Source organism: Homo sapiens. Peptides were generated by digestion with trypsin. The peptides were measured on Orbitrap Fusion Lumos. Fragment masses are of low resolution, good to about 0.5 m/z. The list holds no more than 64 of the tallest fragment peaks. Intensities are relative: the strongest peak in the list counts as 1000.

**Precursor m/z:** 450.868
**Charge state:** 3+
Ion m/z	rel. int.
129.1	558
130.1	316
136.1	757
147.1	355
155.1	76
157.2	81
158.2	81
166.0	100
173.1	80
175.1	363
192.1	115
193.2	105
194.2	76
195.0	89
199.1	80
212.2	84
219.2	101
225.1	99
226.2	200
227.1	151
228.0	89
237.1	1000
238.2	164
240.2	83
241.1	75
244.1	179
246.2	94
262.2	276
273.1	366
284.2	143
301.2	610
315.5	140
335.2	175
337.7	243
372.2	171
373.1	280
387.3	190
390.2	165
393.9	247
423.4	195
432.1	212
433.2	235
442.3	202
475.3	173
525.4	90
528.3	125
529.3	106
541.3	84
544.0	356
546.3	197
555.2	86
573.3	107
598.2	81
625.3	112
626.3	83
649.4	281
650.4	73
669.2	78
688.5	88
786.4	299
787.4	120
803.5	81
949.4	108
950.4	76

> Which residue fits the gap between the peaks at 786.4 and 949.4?
The peaks are 163.0 apart, matching tyrosine (Y) with residue mass 163.1.

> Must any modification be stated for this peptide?
No, none to report.

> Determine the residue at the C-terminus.
K = lysine.

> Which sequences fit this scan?
1. TYHYHCGVQDK	very strong

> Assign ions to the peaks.
a2 237.1
immonium Y 136.1
y1-H2O 129.1
y9++ 544.0
y1 147.1
y7 786.4
y6 649.4
y2 262.2
y7++ 393.9
y5 546.3
y8++ 475.3
y3-H2O 372.2
y3 390.2
y7 isotope 787.4
y10++ 625.3
y8 949.4
y8 isotope 950.4
y6 isotope 650.4

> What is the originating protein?
PHD finger protein 6 (PHF6, Q8IWS0), residues 300 to 310.

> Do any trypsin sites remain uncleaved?
There are none.